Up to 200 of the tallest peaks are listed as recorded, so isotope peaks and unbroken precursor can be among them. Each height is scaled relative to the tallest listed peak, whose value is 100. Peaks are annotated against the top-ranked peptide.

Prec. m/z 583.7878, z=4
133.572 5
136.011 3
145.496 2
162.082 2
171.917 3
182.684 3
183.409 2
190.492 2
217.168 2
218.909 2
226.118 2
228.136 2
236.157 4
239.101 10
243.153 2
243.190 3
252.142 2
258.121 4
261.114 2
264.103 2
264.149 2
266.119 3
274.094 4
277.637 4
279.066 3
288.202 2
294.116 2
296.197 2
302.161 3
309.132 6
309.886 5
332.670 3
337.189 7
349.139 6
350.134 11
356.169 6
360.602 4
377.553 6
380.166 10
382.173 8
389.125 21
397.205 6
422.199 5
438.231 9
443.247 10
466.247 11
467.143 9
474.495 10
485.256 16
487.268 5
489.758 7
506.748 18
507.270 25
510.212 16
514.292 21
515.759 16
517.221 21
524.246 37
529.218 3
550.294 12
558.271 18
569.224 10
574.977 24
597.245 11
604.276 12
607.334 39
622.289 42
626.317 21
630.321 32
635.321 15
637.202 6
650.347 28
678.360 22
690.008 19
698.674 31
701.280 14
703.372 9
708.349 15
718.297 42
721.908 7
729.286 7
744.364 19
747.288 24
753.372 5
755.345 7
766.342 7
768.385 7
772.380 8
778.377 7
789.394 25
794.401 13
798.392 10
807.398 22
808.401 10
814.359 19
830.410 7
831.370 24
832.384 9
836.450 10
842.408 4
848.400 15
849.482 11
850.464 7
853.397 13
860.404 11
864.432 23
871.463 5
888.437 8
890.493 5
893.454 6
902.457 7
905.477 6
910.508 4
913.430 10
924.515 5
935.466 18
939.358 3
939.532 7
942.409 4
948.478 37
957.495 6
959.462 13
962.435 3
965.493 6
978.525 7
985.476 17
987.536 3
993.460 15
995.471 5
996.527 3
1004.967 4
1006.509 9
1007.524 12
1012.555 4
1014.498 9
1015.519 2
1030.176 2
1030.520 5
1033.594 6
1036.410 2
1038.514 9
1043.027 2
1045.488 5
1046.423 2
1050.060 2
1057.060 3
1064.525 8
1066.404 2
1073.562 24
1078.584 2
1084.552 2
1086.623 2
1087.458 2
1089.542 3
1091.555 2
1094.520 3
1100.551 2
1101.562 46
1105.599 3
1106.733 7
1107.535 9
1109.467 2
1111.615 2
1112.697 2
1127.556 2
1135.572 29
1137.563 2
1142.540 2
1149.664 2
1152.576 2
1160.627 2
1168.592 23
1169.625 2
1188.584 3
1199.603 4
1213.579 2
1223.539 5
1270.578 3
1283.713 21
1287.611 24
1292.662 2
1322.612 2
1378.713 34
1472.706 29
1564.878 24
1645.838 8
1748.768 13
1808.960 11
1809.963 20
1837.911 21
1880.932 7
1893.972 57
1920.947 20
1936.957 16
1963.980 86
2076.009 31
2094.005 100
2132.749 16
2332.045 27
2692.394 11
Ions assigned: 239.101 = y2 +YG, 747.288 = y8, 860.404 = y9 +I, 1045.488 = y11 +GK, 1094.520 = y21++, 389.125 = b4, 517.221 = b5 +K, 718.297 = b7 +SN, 831.370 = b8 +I, 959.462 = b9 +K, 1030.520 = b10 +A, 515.759 = b10++, 1101.562 = b11 +A, 1287.611 = b12 +W, 1893.972 = b19, 2094.005 = b21 +AE, 698.674 = b21+++, 350.134 = y3-H2O, 729.286 = y8-H2O, 1213.579 = y12-H2O, 294.116 = b6-NH3++, 701.280 = b7-NH3, 814.359 = b8-NH3, 506.748 = b10-H2O++, 1270.578 = b12-NH3, 635.321 = b12-H2O++, 2076.009 = b21-H2O, 1038.514 = b21-H2O++
Candidate peptides:
#1 SGEDKSNIKAAWGKIGGHGAEYG [0.99]
Modified residues: none | Chemical formula: C101H154N30O34 | Bond coverage: 13 of 22 | Residues whose order the peaks leave open: S1-G2, E3-D4, S6-N7, G13-K14, G16-G19, A20-E21, Y22-G23

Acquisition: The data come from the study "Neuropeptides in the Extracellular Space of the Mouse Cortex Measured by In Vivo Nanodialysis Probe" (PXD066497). Material from Mus musculus was analysed. No protease was added before measurement. The instrument was timsTOF Pro.